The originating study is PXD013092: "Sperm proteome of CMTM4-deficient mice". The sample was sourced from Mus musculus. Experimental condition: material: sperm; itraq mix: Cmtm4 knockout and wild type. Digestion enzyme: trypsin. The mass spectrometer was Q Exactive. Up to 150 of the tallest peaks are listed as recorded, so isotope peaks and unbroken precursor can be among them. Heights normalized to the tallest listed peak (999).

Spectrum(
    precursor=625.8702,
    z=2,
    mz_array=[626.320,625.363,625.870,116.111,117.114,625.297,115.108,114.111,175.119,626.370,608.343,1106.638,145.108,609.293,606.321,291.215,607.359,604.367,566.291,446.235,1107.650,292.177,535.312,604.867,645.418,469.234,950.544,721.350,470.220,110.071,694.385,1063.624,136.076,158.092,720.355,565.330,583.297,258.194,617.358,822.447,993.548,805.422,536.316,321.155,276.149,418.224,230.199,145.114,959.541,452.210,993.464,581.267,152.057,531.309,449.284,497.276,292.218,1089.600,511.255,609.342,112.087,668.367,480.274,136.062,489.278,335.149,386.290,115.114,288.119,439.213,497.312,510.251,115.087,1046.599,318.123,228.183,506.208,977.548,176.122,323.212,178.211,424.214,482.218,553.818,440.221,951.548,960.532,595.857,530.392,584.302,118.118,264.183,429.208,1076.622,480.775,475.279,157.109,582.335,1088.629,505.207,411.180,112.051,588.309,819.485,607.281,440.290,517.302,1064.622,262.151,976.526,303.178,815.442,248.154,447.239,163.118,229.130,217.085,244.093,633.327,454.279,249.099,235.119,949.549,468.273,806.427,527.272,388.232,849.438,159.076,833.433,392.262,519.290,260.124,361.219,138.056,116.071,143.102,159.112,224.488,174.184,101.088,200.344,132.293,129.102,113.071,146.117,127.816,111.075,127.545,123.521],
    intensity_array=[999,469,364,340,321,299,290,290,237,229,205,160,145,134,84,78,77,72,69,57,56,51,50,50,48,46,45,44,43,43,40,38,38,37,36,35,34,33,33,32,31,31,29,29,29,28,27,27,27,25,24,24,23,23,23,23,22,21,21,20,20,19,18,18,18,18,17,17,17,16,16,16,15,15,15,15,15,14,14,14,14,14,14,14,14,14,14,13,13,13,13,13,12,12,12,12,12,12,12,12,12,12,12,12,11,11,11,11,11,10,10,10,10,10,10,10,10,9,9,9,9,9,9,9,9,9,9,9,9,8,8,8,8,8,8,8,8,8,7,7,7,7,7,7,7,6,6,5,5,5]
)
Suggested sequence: (+144.10)-LK(+144.10)DSSASVR
Conf.: 99%
Formula: C47[13C]6H95N15[15N]2O17
Theoretical neutral mass: 1249.7234 Da
Precursor mass error: +2.0 ppm
Explained intensity: 39%
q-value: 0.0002
Protein match: Maestro heat-like repeat-containing protein family member 1 (Mroh1, E0CZ22)
Residues: 1371-1379
Observed mass: 1249.726 Da
Residues the ladder does not order: none
Ions assigned: precursor^2 (625.870), tag reporter (116.111), tag reporter (117.114), tag reporter (115.108), tag reporter (114.111), y(1) (175.119), precursor^2 iso1 (626.370), tag ion (145.108), y(6) (606.321), b(3) (645.418), y(7) (721.350), y(1)-17 (158.092), b(1) (258.194), precursor-17^2 (617.358), y(8) (993.548), a(1) (230.199), b(7)-18 (959.541), y(8)^2 (497.276), imm(R-17) (112.087), b(7)-18^2 (480.274), b(7)^2 (489.278), tag reporter (115.114), b(7) (977.548), y(1) iso1 (176.122), b(7)-17 (960.532), b(2) (530.392), tag reporter iso1 (118.118), b(8) (1076.622), b(7)-18^2 iso1 (480.775), y(1)-18 (157.109), y(6)-18 (588.309), b(5) (819.485), y(8)-17 (976.526), y(5) (519.290), y(3) (361.219)